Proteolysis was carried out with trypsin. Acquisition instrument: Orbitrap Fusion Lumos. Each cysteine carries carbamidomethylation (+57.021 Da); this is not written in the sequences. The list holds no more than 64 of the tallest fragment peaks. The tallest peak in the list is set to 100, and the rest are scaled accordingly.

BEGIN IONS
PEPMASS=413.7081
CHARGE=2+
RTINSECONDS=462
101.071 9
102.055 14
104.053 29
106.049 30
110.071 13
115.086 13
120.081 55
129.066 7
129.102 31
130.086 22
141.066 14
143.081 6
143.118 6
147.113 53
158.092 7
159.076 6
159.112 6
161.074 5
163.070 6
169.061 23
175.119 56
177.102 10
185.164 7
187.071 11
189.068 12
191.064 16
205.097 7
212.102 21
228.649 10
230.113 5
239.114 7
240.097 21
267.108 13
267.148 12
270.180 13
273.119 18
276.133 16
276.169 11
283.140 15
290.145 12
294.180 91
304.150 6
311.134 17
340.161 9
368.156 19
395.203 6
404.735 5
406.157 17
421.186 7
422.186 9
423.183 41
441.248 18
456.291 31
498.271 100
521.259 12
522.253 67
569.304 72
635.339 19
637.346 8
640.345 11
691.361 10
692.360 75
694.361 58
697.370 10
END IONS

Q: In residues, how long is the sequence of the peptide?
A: Number of residues: 8.

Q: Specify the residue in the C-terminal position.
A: Lysine (K)

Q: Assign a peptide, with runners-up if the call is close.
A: EGAAGFFK
Certainty: secure, 99%

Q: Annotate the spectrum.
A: 101.071 internal GA-CO, 102.055 a1, 115.086 internal AA-CO, 120.081 immonium F, 129.066 internal GA, 129.102 y1-H2O, 130.086 y1-NH3, 143.081 internal AA, 147.113 y1, 159.076 a2, 169.061 b2-H2O, 177.102 internal GF-CO, 187.071 b2, 205.097 internal GF, 230.113 a3, 240.097 b3-H2O, 276.133 internal AGF, 276.169 y2-H2O, 294.180 y2, 311.134 b4-H2O, 368.156 b5-H2O, 441.248 y3, 498.271 y4, 569.304 y5, 640.345 y6, 697.370 y7

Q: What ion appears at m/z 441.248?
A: The peak at m/z 441.248 comes from y3, that is, the last 3 residues (FFK), charge 1+.

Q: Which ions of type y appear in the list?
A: y1, y2, y3, y4, y5, y6 and y7.